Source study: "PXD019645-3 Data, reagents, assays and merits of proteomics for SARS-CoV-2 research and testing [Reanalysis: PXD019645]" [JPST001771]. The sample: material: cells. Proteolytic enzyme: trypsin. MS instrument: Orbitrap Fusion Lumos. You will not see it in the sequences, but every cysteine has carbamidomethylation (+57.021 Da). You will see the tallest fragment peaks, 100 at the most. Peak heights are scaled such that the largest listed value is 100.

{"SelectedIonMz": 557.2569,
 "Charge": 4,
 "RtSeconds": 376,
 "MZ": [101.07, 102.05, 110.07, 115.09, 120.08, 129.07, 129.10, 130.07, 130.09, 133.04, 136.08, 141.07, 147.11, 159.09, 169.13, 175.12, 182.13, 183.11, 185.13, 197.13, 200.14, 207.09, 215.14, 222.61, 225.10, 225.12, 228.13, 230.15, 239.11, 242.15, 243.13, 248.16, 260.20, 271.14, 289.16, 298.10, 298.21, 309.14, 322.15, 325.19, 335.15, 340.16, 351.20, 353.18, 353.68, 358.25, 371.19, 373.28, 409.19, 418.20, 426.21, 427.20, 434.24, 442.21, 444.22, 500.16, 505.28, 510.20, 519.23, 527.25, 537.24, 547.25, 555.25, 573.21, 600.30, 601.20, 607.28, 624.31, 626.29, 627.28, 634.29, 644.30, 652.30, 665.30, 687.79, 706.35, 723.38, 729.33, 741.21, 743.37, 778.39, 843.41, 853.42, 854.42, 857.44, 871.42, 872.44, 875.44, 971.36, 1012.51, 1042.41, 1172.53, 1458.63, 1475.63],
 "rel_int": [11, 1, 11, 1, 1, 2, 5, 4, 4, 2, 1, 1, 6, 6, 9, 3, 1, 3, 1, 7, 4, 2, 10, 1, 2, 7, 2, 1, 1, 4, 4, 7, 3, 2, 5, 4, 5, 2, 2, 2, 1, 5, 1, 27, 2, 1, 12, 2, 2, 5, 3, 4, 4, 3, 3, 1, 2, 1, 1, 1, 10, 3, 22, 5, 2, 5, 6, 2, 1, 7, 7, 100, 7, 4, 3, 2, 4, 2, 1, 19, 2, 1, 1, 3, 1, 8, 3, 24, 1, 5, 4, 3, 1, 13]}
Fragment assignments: 147.11 (y1+ +K) | 248.16 (y2+ +T) | 434.24 (y3+ +W) | 505.28 (y4+ +A) | 665.30 (y5+ +C) | 778.39 (y6+ +L) | 875.44 (y7+ +P) | 1012.51 (y8+ +H) | 1172.53 (y9+ +C) | 687.79 (y11++ +SD) | 1475.63 (y12+ +T) | 340.16 (b3+ +TTH) | 555.25 (b5+ +SQ) | 652.30 (b6+ +P) | 129.10 (y1-H2O+) | 130.09 (y1-NH3+) | 230.15 (y2-H2O+) | 857.44 (y7-H2O+) | 322.15 (b3-H2O+) | 409.19 (b4-H2O+) | 537.24 (b5-H2O+) | 634.29 (b6-H2O+) | 418.20 (b8-NH3++) | 519.23 (b10-NH3++) | 527.25 (a5+) | 624.31 (a6+) | 325.19 (QPV internal) | 442.21 (PLCA internal) | 500.16 (SDCH internal) | 101.07 (immonium Q) | 110.07 (immonium H) | 133.04 (immonium C(cam)) | 159.09 (immonium W)
First choice: TTHSQPVTSDCHPLCAWTK (confidence 99%)
Monoisotopic mass: 2224.9994 Da | Precursor error: -0.4 ppm | Explained intensity: 36% | Precursor neutral mass: 2224.998 Da | Residues whose order the peaks leave open: T1-H3, S4-Q5, S9-D10